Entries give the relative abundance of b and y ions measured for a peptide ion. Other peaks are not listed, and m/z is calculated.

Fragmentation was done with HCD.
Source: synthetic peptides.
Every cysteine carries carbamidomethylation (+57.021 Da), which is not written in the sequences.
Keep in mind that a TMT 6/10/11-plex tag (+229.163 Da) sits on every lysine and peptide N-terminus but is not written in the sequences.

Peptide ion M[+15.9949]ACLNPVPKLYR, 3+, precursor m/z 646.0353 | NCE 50
175.119 100 y1
338.182 22 y2
377.206 50 b1
448.243 41 b2
451.266 16 y3
551.353 12 y7++
608.273 47 b3
608.374 3 y8++
721.357 12 b4
743.420 30 b9++
808.524 6 y4
835.400 11 b5
905.577 76 y5
1004.645 7 y6
1101.698 34 y7
1215.741 8 y8
1559.893 2 y11

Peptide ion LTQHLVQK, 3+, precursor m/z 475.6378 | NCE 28
252.671 2 y2++
302.205 3 y3++
343.254 1 b1
355.213 100 b4++
358.747 2 y4++
376.276 18 y1
411.755 56 b5++
427.276 5 y5++
444.302 2 b2
461.290 19 b6++
504.334 54 y2
525.319 4 b7++
572.361 40 b3
603.403 59 y3
709.419 19 b4
716.487 12 y4
822.503 1 b5

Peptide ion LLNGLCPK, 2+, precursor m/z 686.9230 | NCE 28
343.254 90 b1
376.276 12 y1
456.338 69 b2
473.328 100 y2
515.799 2 y7++
570.381 33 b3
627.403 15 b4
633.359 45 y3
740.487 32 b5
746.443 8 y4
803.465 22 y5
900.517 37 b6
917.508 29 y6
1030.592 30 y7